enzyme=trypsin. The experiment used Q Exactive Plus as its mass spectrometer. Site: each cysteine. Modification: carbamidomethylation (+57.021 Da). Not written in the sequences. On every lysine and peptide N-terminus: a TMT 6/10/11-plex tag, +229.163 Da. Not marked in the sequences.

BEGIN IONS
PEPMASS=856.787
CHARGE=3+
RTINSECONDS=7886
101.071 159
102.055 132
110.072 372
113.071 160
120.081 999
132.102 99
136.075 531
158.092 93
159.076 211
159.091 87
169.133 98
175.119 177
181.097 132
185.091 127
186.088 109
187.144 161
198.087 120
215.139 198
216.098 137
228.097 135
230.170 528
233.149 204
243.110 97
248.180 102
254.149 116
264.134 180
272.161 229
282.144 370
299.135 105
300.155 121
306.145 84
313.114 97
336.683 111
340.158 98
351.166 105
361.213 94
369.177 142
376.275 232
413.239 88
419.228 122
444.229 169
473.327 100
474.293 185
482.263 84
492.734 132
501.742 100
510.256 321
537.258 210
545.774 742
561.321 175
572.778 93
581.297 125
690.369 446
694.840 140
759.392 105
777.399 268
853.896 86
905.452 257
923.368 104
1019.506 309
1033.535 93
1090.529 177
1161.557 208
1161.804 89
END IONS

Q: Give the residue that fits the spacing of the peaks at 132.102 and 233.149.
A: They sit 101.047 apart, and that matches threonine (T) (residue mass 101.048).

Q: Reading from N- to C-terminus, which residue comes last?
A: That is leucine or isoleucine (L/I).

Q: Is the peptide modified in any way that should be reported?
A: No, none to report.

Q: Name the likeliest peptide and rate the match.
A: MLSESQNAASGTILSPTTLFGTL, probability 0.99

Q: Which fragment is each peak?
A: 101.07 imm Q; 102.06 imm E; 120.08 imm F; 132.10 y1+; 198.09 int. ASG-H2O; 215.14 y2-H2O+; 216.10 int. ASG; 230.17 intact tag; 233.15 y2+; 272.16 y3-H2O+; 282.14 int. PTT-H2O; 300.16 int. PTT; 306.15 int. FGT; 361.21 b1+; 413.24 int. PTTL; 419.23 y4-H2O+; 474.29 b2+; 561.32 b3+; 690.37 b4+; 759.39 b5-H2O+; 777.40 b5+; 905.45 b6+; 1019.51 b7+; 1090.53 b8+; 1161.56 b9+

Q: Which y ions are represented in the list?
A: y1 and y2.

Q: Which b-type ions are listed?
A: b1, b2, b3, b4, b5, b6, b7, b8 and b9.

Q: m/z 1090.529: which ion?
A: The signal at m/z 1090.529 corresponds to b8+, namely the first 8 residues (MLSESQNA), charge 1+.